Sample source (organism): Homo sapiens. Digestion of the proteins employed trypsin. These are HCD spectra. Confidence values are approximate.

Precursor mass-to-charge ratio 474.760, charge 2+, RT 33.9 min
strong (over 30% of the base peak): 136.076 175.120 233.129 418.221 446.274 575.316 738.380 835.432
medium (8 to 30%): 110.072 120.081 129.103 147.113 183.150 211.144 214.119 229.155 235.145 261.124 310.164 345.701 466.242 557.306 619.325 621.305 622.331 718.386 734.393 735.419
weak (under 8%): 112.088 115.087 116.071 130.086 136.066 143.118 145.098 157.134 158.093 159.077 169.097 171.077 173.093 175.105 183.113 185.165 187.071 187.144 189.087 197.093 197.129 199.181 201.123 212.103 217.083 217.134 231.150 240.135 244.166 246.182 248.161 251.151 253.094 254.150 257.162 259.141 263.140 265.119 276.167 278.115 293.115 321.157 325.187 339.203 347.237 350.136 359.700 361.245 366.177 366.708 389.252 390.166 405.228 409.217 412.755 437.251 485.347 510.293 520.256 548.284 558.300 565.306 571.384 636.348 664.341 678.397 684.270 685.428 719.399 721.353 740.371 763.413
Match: LPYEGLTR (0.99)
Modified residues: none | Chemical formula: C43H69N11O13 | Matched intensity: 58% | Bonds covered: 7 of 7 | Species: Homo sapiens
Peak assignments: R-NH3 immonium (112.088), Y immonium (136.076), y(1)-NH3 (158.093), internal-EG-CO (159.077), y(1) (175.120), a(2) (183.150), internal-EG (187.071), b(2) (211.144), internal-PY-CO (233.129), y(2)-NH3 (259.141), internal-PY (261.124), internal-YE-CO (265.119), y(2) (276.167), internal-YE (293.115), internal-YEG (350.136), y(3) (389.252), internal-PYE (390.166), y(7)-H2O(2+) (409.217), y(7)(2+) (418.221), y(4) (446.274), y(5)-H2O (557.306), y(5) (575.316), y(6)-NH3 (721.353), y(6) (738.380), y(7) (835.432)